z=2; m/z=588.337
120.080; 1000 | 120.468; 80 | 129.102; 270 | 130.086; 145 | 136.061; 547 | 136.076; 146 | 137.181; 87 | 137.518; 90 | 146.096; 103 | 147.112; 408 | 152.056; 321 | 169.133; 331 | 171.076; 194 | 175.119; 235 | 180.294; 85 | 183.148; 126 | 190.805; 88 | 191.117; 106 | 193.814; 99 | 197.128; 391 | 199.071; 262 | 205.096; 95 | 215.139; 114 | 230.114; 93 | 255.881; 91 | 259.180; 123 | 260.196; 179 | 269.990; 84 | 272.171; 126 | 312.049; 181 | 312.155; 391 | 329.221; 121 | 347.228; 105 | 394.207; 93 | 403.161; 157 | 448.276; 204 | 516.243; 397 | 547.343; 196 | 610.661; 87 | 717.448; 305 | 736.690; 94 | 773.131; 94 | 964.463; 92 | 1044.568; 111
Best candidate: (+26)-IGDFGLVTSLK
Conf.: 90%
Modifications: an acetaldehyde adduct on the N-terminus
Calculated mass: 1174.6598 Da
From protein: Interferon-induced, double-stranded RNA-activated protein kinase (EIF2AK2, P19525)
Position in protein: 430-440
Species: Homo sapiens
Ions assigned:
y1: 147.112
y2: 260.196
y3: 347.228
y4: 448.276
y5: 547.343
y7: 717.448
b2: 197.128
b3: 312.155
b5: 516.243
y1-H2O: 129.102
y1-NH3: 130.086
y3-H2O: 329.221
a2: 169.133
internal FG: 205.096
imm. F: 120.080

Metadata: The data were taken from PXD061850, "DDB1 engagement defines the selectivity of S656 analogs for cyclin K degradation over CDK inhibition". The sample was prepared from Homo sapiens. Conditions of this sample: strain: OCI-AML5; material: cells. Proteins were cut into peptides with trypsin. Fragmentation was carried out by HCD, with Q Exactive HF as the instrument.